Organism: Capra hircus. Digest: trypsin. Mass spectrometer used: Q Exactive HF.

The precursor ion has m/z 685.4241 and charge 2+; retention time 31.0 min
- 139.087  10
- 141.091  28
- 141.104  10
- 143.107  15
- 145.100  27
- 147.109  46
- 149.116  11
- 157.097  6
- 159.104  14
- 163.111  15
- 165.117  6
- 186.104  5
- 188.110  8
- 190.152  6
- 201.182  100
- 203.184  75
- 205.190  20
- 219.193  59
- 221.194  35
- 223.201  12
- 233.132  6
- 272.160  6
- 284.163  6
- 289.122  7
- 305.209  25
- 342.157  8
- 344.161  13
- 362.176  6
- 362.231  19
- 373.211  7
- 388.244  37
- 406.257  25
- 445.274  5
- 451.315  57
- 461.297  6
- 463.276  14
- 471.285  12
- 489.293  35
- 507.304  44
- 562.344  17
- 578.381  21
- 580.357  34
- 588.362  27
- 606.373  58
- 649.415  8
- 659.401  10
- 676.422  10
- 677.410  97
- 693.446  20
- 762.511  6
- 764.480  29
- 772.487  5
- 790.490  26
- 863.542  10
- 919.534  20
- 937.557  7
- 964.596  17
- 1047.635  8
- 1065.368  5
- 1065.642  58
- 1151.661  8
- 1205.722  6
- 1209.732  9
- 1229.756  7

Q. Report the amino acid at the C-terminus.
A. Residue: lysine (K).

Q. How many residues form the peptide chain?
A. Number of residues: 7.

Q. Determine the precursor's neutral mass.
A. In daltons, 1368.834, from (m/z − 1.00728) × 2.

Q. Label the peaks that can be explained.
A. b(4) at 677.410, b(3) at 606.373, y(1) at 451.315, b(2) at 507.304, b(2)-H2O at 489.293, y(2) at 580.357, y(4) at 764.480, b(3)-H2O at 588.362, b(5) at 790.490, tag ion at 305.209, b(1) at 406.257, a(3) at 578.381, y(3) at 693.446, b(6) at 919.534, y(6) at 964.596, y(2)-H2O at 562.344, precursor-H2O 2+ at 676.422, b(4)-H2O at 659.401, y(5) at 863.542, a(4) at 649.415, int. TVA at 272.160, b(5)-H2O at 772.487

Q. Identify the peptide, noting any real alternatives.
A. (+304.21)-TTVAIEK(+304.21) [0.99]

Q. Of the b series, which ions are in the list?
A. b1, b2, b3, b4, b5 and b6.

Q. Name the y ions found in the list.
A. y1, y2, y3, y4, y5 and y6.

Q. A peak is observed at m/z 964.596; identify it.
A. The peak at m/z 964.596 is y(6): the last 6 residues (TVAIEK), charge 1+.

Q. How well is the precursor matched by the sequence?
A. The calculated value is m/z 685.4292, and the resulting error is -7.4 ppm.